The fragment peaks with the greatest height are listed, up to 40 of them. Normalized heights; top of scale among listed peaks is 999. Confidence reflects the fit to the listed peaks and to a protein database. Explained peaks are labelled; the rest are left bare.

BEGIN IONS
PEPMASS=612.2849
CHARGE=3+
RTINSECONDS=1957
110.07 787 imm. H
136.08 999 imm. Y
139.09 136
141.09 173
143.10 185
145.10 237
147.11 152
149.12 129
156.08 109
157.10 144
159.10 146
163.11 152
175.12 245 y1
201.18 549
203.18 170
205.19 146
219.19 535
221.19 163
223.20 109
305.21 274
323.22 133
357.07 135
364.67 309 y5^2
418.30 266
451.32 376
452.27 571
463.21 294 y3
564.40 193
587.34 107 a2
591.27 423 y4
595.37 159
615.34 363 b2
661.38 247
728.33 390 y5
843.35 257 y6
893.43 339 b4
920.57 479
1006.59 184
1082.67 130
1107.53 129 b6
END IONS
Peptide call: [+304.2054]-FYYDVDHQQC[+57.0215]R - very strong, 99%
Modified residues: an iTRAQ 8-plex tag on the N-terminus and carbamidomethylation on C10 | Molecular formula: C74[13C]7H115N22[15N]O24S | Calculated mass: 1833.8411 Da | Precursor error: -4.5 ppm | Source protein: BPTI/Kunitz inhibitor domain-containing protein (C7M84_003448, A0A3R7QTL5) | Species: Penaeus vannamei | Stretches of unproven order: F1-Y2, Y3-D4, Q9-C10

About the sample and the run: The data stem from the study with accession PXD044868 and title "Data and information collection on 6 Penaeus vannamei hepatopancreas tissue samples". Biological source: Penaeus vannamei. Experimental condition: material: hepatopancreas; treatment: white spot syndrome virus infection; time: 12 h post infection. The peptides come from proteins digested with trypsin. The spectra were recorded on Q Exactive HF.